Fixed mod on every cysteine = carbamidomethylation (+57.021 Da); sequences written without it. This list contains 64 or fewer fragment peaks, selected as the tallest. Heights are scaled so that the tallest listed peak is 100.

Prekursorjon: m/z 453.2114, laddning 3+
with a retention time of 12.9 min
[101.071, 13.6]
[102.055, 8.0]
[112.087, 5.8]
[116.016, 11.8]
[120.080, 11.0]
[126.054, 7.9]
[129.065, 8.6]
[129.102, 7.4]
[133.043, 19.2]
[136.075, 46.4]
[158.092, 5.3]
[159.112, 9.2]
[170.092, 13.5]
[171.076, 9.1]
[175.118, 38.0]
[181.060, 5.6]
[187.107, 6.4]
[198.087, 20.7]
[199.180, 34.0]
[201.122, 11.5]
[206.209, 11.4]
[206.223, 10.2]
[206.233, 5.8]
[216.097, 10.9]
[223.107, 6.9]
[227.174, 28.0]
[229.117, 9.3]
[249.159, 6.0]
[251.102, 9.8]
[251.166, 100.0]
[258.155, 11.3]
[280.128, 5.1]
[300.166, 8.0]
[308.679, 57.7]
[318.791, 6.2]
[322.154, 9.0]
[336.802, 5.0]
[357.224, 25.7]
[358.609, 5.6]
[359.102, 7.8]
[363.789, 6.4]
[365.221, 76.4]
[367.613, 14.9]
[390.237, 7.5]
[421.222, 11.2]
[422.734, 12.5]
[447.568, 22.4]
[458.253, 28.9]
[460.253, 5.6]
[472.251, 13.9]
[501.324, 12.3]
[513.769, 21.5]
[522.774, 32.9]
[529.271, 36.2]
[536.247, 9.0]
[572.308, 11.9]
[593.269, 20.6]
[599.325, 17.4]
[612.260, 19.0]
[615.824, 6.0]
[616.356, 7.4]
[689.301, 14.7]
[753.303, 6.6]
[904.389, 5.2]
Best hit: ILYSQCGDVM(ox)R
How sure: confident
Elemental formula: C56H92N16O19S2
Explained intensity: 34%
Bonds covered: 8 of 10
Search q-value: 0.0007
Source protein: Myosin light polypeptide 6 (Myl6, Q60605)
Location: 27-37
Taxon: Mus musculus
Measured neutral mass: 1356.612 Da
Order not shown by the fragments: S4-Q5
Annotation: immonium Y at 136.08 | y1 at 175.12 | y5-CH4SO at 529.27 | a2 at 199.18 | b2 at 227.17 | y3-CH4SO at 357.22 | y5 at 593.27 | immonium C(cam) at 133.04 | y6-CH4SO at 689.30 | y4-CH4SO at 472.25 | immonium Q at 101.07 | y2-CH4SO at 258.16 | y3 at 421.22 | y4 at 536.25 | y2 at 322.15 | b3 at 390.24 | y6 at 753.30 | immonium R-NH3 at 112.09 | y1-NH3 at 158.09 | y8-CH4SO at 904.39

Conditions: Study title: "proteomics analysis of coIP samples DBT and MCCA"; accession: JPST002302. Origin (species): Mus musculus. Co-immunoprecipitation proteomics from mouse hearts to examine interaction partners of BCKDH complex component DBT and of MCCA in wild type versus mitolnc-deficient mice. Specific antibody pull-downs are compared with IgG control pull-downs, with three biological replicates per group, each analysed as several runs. Conditions of this sample: genotype: wild type; treatment: anti-MCCA antibody pull-down. Peptides were generated by digestion with trypsin. Note that the data were acquired on Q Exactive with HCD fragmentation.